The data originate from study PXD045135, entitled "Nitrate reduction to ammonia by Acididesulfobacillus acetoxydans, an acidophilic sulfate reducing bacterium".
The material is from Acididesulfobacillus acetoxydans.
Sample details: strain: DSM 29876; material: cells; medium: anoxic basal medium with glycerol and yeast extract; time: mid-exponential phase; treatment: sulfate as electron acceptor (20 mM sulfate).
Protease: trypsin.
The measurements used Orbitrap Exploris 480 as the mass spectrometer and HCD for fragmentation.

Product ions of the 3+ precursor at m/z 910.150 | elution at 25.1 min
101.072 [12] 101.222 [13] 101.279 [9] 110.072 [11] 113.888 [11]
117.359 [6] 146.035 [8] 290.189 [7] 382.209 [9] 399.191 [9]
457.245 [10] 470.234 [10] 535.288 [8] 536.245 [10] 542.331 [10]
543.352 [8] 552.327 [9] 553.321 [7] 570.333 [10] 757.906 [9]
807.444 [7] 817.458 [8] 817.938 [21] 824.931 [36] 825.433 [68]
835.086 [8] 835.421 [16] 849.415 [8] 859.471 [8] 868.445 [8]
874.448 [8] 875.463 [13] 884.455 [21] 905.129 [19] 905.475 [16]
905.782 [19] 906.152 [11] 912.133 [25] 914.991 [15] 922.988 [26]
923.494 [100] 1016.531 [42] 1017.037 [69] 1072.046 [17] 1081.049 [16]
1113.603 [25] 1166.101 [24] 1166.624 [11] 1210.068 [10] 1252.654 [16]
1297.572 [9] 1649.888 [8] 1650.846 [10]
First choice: LGTQGLQWPVPTAEHPGTKFLHEGK 90%
Bond coverage: 7 of 24 | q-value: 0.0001 | Measured neutral mass: 2727.428 Da | Stretches of unproven order: L1-G5, Q7-W8, P11-H15, P16-L21, H22-K25
Labelled peaks: imm. Q = 101.072 | imm. H = 110.072 | b4-H2O+ = 382.209 | b5+ = 457.245 | y4+ = 470.234 | a6+ = 542.331 | b6+ = 570.333 | y15++ = 824.931 | y15++ M+1 = 825.433 | y16++ = 874.448 | b8+ = 884.455 | y17++ = 922.988 | y10+ = 1113.603